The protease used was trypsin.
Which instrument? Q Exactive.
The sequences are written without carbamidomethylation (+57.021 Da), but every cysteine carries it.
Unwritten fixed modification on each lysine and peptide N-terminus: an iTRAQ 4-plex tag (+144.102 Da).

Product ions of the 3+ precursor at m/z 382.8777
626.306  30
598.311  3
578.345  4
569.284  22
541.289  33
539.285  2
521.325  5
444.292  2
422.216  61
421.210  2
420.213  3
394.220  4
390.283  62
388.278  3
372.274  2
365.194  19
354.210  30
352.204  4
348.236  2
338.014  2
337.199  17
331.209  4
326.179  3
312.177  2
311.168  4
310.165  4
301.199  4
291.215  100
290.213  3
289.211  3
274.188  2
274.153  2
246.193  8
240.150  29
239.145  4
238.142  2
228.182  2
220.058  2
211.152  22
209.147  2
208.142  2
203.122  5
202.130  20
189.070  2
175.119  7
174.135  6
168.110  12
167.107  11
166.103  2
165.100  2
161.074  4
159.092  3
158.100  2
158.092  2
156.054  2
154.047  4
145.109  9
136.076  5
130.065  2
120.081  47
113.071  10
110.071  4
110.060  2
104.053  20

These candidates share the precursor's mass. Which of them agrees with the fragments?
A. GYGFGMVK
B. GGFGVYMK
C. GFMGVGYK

The peptide is GYGFGMVK (A).

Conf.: 99%
Fragment assignments: 291.22: y1 | 390.28: y2 | 521.33: y3 | 578.35: y4 | 202.13: b1 | 365.19: b2 | 422.22: b3 | 569.28: b4 | 626.31: b5 | 274.19: y1-NH3 | 372.27: y2-H2O | 174.14: a1 | 337.20: a2 | 394.22: a3 | 541.29: a4 | 598.31: a5 | 161.07: int. GM-CO | 189.07: int. GM | 104.05: Imm-M | 120.08: Imm-F | 136.08: Imm-Y | 145.11: tag ion